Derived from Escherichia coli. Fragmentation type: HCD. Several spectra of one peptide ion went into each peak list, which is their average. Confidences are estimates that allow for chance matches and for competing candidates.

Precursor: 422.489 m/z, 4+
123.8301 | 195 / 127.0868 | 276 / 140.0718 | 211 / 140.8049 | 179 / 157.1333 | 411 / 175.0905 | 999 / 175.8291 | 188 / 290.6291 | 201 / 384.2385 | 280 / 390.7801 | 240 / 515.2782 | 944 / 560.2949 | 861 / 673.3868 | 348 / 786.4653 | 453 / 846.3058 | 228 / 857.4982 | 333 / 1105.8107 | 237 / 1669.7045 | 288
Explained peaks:
515.2782,b4+
560.2949,y4+
786.4653,y6+
673.3868,y5+
857.4982,y7+
384.2385,b3+
Possible sequences:
* QRVMIAMALLC(cam)RPK (90%)
Calculated monoisotopic mass: 1685.9255 Da; Cleavages seen: 6 of 13; Protein match: Oligopeptide transport ATP-binding protein OppD (oppD, P76027); Residues whose order the peaks leave open: Q1-V3, I5-M7, C11-K14